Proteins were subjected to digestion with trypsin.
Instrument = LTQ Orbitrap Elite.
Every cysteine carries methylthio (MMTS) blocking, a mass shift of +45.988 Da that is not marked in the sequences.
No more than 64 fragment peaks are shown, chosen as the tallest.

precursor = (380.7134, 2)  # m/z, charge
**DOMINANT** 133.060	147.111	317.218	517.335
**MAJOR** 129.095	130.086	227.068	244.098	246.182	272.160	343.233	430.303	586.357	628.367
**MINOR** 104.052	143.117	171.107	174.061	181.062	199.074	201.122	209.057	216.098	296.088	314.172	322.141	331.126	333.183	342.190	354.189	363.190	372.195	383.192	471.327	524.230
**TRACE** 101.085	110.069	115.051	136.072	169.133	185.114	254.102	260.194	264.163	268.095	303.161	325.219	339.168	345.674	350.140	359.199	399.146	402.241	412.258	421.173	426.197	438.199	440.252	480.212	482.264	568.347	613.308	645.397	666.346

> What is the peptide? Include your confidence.
DQSIAVK [very strong, 99%]

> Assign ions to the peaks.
{"y5": 517.335, "y3": 317.218, "y1": 147.111, "y2": 246.182, "internal SIA": 272.160, "b2-NH3": 227.068, "y1-NH3": 130.086, "y6-NH3": 628.367, "y4": 430.303, "internal SI": 201.122, "a2": 216.098, "b3": 331.126, "b4-H2O": 426.197, "y6": 645.397}

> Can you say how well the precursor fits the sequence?
By calculation the m/z is 380.7136, which means an error of -0.6 ppm.

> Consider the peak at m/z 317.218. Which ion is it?
The peak at m/z 317.218 is y3: the last 3 residues (AVK), charge 1+.

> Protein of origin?
Transthyretin-like family protein (HPBE_LOCUS14156, A0A183FZH2), residues 18 to 24.